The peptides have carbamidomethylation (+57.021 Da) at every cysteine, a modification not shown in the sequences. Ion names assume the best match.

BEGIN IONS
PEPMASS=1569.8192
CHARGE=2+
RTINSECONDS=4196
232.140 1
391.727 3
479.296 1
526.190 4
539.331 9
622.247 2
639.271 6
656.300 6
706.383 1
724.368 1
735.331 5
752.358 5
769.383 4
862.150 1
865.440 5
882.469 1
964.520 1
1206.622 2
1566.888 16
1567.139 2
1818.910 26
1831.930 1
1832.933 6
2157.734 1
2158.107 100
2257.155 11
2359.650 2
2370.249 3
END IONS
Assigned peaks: 232.140 y2, 539.331 y5, 1206.622 y10, 1818.910 y15, 2158.107 y18, 2257.155 y19, 2370.249 y20, 656.300 b7, 769.383 b8, 882.469 b9, 526.190 b6-NH3, 639.271 b7-NH3, 752.358 b8-NH3, 865.440 b9-NH3, 964.520 b10-NH3
Best hit: NGDAANILLVPNKPLCLETFQQYPPLGR
Estimated confidence: 0.90
Not ruled out: none found
Modifications: only the fixed ones; Theoretical neutral mass: 3137.6332 Da; Explained intensity: 81%; Bond coverage: 8 of 27; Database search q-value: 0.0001; Neutral mass: 3137.624 Da; Residues the ladder does not order: N1-I7, P11-K13, P14-E18, T19-Y23, P24-L26, G27-R28

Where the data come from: Organism: Schistosoma mansoni. The sample: material: esophageal fragment; time: adult, 45 days after mouse infection. Proteolysis was carried out with trypsin.